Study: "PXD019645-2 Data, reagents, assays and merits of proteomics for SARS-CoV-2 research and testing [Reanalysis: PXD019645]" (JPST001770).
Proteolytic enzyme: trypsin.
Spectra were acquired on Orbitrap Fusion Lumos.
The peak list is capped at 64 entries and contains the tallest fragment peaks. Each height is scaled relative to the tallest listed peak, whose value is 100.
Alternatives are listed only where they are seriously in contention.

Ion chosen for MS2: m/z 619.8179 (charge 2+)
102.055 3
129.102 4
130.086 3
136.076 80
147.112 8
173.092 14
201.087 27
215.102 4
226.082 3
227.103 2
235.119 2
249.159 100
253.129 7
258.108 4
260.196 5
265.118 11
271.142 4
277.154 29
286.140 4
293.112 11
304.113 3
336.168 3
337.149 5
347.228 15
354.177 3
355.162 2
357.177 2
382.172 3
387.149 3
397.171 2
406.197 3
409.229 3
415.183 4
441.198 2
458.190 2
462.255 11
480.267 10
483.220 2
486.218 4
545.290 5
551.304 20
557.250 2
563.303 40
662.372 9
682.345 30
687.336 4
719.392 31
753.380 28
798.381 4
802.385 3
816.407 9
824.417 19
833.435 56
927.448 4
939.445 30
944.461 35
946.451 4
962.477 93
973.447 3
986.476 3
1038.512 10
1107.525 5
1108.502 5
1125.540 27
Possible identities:
* LYENGVTDSLK, 0.99
Molecular formula: C54H87N13O20
Calculated monoisotopic mass: 1237.6190 Da
Mass error: +1.8 ppm
Bonds covered: 10 of 10
Observed mass: 1237.621 Da
Order taken from the database: none
Peak labels:
* 102.055 = Imm-E
* 129.102 = y1-H2O
* 130.086 = y1-NH3
* 136.076 = Imm-Y
* 147.112 = y1
* 249.159 = a2
* 260.196 = y2
* 265.118 = internal-YE-CO
* 271.142 = internal-NGV
* 277.154 = b2
* 293.112 = internal-YE
* 304.113 = internal-TDS
* 347.228 = y3
* 406.197 = b3
* 462.255 = y4
* 545.290 = y5-H2O
* 563.303 = y5
* 662.372 = y6
* 719.392 = y7
* 816.407 = y8-NH3
* 833.435 = y8
* 944.461 = y9-H2O
* 962.477 = y9
* 1107.525 = y10-H2O
* 1125.540 = y10